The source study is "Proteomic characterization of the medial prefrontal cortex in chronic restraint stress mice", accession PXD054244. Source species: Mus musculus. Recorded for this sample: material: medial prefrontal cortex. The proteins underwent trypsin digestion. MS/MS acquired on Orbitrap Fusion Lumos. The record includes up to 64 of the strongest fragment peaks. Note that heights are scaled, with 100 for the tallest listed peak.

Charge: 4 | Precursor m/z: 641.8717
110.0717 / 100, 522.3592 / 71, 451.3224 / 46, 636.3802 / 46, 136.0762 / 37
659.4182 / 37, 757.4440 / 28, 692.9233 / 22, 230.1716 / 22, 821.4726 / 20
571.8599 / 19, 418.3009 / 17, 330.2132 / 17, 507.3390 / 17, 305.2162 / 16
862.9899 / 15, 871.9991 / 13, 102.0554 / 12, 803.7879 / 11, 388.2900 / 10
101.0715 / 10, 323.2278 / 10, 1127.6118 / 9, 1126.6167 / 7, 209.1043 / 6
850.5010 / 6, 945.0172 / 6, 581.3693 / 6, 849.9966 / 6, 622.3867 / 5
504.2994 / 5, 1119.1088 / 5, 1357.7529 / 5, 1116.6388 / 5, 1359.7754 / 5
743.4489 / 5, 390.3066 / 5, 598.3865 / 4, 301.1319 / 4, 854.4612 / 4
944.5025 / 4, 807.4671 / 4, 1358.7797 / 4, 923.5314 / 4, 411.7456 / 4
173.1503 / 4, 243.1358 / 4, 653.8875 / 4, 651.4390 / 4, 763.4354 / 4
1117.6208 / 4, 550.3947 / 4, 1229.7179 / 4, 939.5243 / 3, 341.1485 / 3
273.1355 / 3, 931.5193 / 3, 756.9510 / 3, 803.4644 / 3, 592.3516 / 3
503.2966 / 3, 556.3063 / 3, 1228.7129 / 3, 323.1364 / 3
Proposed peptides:
1. [TMTpro]-LYK[TMTpro]EELEQTYHAK[TMTpro] (0.99)
Modifications: a TMTpro tag on the N-terminus, a TMTpro tag on K3 and a TMTpro tag on K13
Chemical formula: C99[13C]21H189N21[15N]6O33
Calculated monoisotopic mass: 2563.4468 Da
Intensity explained: 76%
Bond coverage: 12 of 12
Protein: Lamin-B1 (Lmnb1, P14733)
Position in protein: 260-272
Measured neutral mass: 2563.458 Da
Order not fixed by the main ion series: none
What each peak is:
ion	m/z
immonium Q	101.0715
immonium E	102.0554
immonium H	110.0717
immonium Y	136.0762
int. HA	209.1043
int. EL	243.1358
int. YH-CO	273.1355
int. YH	301.1319
tag ion	305.2162
y3(2+)	330.2132
a1	390.3066
y4(2+)	411.7456
b1	418.3009
y1	451.3224
b3(2+)	507.3390
y2	522.3592
b4(2+)	571.8599
b2	581.3693
b5(2+)	636.3802
y3	659.4182
b6(2+)	692.9233
b7(2+)	757.4440
b8(2+)	821.4726
int. YK[TMTpro]EE	854.4612
b9-H2O(2+)	862.9899
b9(2+)	871.9991
y5	923.5314
b10-NH3(2+)	945.0172